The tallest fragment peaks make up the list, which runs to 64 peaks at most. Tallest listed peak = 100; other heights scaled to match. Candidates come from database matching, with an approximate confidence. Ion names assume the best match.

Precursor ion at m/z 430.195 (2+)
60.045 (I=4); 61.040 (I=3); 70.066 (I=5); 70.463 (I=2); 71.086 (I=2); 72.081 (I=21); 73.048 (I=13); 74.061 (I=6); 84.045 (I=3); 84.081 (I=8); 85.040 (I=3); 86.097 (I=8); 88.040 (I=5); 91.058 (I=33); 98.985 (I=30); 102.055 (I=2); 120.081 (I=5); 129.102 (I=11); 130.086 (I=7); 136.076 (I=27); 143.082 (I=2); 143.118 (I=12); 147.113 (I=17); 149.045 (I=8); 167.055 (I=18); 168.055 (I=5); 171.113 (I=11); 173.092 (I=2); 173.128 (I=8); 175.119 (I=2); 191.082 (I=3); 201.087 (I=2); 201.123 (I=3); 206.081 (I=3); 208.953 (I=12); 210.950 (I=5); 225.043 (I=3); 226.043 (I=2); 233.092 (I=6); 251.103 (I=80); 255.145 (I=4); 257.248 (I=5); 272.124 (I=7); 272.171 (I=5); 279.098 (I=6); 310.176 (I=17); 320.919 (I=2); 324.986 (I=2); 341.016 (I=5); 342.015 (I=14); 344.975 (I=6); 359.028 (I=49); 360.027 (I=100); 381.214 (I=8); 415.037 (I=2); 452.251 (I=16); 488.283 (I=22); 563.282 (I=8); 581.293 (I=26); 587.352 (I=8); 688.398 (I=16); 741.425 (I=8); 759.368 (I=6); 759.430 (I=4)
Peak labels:
| m/z | ion |
|---|---|
| 84.045 | imm. E-H2O |
| 84.081 | imm. K-NH3 |
| 88.040 | a1 |
| 102.055 | imm. E |
| 129.102 | y1-H2O |
| 130.086 | y1-NH3 |
| 136.076 | imm. Y |
| 147.113 | y1 |
| 251.103 | a2 |
| 272.124 | int. EAA |
| 279.098 | b2 |
| 310.176 | y2 |
| 381.214 | y3 |
| 452.251 | y4 |
| 563.282 | y5-H2O |
| 581.293 | y5 |
Shortlist:
1. DYEAAYK, almost certain
Mods: none
Molecular formula: C39H54N8O14
Monoisotopic mass: 858.3759 Da
Explained intensity: 33%
Backbone bonds with an ion: 5 of 6
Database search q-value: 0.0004
Protein match: Uncharacterized protein (SAMN05444388_103401, A0A1M5LAX0)
Position in protein: 116-122
Organism: Flavobacterium johnsoniae

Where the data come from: Sample from Flavobacterium johnsoniae. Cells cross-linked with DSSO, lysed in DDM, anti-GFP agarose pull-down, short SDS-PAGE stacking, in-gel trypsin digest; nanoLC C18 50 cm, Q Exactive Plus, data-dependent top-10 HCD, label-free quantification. Conditions of this sample: strain: CJ1827 (streptomycin-resistant derivative of ATCC 17061); material: cell lysate; medium: Casitone Yeast Extract (CYE); extract: anti-GFP co-immunoprecipitation after DSSO cross-linking. Proteolysis was carried out with trypsin. Spectra from Q Exactive Plus. Where isotope peaks gave a fragment's charge, it was converted to its singly charged m/z.